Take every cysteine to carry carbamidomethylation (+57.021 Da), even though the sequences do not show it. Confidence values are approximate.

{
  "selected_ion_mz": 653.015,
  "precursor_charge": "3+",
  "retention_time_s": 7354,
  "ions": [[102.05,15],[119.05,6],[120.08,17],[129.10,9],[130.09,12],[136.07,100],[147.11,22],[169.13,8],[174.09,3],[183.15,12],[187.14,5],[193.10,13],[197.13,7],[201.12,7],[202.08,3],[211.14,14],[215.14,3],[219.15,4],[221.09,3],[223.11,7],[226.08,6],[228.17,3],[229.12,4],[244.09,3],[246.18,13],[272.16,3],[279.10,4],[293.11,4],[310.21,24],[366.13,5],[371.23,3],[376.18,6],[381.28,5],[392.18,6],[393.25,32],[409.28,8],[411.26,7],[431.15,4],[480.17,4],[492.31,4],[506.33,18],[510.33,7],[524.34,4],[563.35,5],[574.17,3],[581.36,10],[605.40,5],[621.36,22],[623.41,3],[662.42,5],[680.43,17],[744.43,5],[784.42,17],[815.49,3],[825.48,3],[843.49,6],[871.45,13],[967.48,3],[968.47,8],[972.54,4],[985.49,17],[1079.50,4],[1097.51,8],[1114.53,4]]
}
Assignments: 102.05: imm E; 120.08: imm F; 129.10: y1-H2O+; 130.09: y1-NH3+; 136.07: imm Y; 147.11: y1+; 169.13: a2+; 174.09: NS-CO internal; 183.15: PL-CO internal; 187.14: TL-CO internal; 193.10: GY-CO internal; 197.13: b2+; 201.12: VT internal; 202.08: NS internal; 211.14: PL internal; 215.14: TL internal; 221.09: GY internal; 226.08: EN-H2O internal; 228.17: y2-H2O+; 229.12: DI internal; 244.09: EN internal; 246.18: y2+; 272.16: TLG internal; 279.10: YD internal; 293.11: YE internal; 310.21: b3+; 366.13: SYD internal; 371.23: VTLG internal; 376.18: DIF internal; 381.28: a4+; 392.18: YDI internal; 393.25: y3+; 409.28: b4+; 411.26: PLVT internal; 480.17: NSYD internal; 492.31: b5-H2O+; 506.33: y4+; 510.33: b5+; 524.34: PLVTL internal; 581.36: PLVTLG internal; 605.40: b6-H2O+; 621.36: y5+; 623.41: b6+; 662.42: b7-H2O+; 680.43: b7+; 784.42: y6+; 815.49: a8+; 825.48: b8-H2O+; 843.49: b8+; 871.45: y7+; 967.48: y8-H2O+; 968.47: y8-NH3+; 972.54: b9+; 985.49: y8+; 1097.51: y9-NH3+; 1114.53: y9+
Top candidate: VPLVTLGYENSYDIFVK (confidence 0.99)
Molecular formula: C93H141N19O27 | Calculated mass: 1956.0244 Da | Matched intensity: 94% | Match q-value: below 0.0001 | Neutral mass: 1956.023 Da

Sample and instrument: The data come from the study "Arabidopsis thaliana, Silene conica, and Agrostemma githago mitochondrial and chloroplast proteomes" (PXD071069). The study asks how loss of mitochondrial tRNA and ribosomal protein genes has reshaped the mitochondrial translation machinery, by comparing proteomes of purified mitochondria, purified chloroplasts and total leaf tissue across flowering plants with different mitochondrial gene content. Two biological replicates were taken per species and sample type. This subset holds the Arabidopsis thaliana purified chloroplast replicates. Experimental condition: organism: Arabidopsis thaliana; strain: Col-0; material: purified chloroplasts from rosette leaves; time: about 9 weeks after sowing; medium: potting mix, short day (10 h light); extract: PreOmics iST lysis, S-trap tryptic digest. The proteins underwent trypsin digestion. Acquisition: HCD on Q Exactive HF.